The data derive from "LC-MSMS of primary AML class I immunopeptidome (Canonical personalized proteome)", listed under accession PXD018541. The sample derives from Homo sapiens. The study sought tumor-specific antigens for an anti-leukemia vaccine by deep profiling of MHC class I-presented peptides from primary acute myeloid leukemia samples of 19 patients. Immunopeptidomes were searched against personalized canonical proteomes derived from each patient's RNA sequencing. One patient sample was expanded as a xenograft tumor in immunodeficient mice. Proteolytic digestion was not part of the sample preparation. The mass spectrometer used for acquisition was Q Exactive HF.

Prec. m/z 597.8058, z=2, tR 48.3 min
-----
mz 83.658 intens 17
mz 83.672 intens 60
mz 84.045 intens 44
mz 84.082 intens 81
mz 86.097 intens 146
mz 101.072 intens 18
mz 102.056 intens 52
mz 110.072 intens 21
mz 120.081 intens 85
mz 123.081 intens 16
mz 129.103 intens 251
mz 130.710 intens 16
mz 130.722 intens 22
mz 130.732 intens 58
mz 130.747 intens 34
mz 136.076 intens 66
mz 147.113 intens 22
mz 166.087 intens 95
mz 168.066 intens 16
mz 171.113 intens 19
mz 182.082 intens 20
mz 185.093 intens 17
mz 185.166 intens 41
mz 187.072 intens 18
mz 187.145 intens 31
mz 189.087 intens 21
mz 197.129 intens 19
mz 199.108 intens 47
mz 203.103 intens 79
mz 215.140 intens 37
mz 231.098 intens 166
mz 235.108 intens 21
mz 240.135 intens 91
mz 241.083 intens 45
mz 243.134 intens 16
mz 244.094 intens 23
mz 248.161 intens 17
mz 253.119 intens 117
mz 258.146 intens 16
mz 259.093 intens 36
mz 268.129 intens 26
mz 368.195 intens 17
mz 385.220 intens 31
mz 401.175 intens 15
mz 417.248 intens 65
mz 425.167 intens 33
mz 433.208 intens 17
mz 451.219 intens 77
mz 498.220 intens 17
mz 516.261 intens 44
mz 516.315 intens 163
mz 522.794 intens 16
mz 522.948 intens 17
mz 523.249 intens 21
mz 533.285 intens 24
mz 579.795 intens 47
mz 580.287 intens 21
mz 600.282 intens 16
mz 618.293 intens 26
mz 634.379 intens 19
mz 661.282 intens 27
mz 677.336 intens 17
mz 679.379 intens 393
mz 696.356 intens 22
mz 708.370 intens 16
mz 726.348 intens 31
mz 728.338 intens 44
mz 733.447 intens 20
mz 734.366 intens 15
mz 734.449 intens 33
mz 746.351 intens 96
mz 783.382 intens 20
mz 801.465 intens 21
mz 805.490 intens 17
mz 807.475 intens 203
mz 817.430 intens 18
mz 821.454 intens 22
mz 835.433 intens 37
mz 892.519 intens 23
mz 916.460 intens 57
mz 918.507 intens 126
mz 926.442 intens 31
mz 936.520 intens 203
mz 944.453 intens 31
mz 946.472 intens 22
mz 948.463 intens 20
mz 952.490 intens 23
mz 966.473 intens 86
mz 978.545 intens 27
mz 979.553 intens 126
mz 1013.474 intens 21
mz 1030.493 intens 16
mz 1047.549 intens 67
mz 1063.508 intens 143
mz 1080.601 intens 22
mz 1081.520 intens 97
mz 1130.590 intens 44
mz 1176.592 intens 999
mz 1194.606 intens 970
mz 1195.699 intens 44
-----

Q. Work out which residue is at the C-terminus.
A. That is leucine or isoleucine (L/I).

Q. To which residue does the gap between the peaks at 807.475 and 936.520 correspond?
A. The difference is 129.045, which corresponds to glutamate (E), residue mass 129.043.

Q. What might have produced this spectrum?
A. EEEKYVREL
Reliability: 0.99

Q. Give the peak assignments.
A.
84.045	imm(E-H2O)
84.082	imm(K-NH3)
86.097	imm(L/I)
102.056	a1
136.076	imm(Y)
231.098	a2
241.083	b2-H2O
243.134	y2-H2O
259.093	b2
385.220	internal-VRE
417.248	y3
498.220	b4-H2O
516.315	y4
523.249	b8-H2O 2+
533.285	y8 2+
661.282	b5-H2O
679.379	y5
807.475	y6
916.460	b7-H2O
918.507	y7-H2O
936.520	y7
1047.549	y8-H2O
1063.508	b8
1194.606	precursor
Likely co-fragmented peptide: TEMKQGAPTSF, charge 2, m/z 598.78; its peaks: y1 166.087, y2 253.119, y4 451.219, b5 618.293, b7 746.351, y8 835.433, b9 944.453, y9 966.473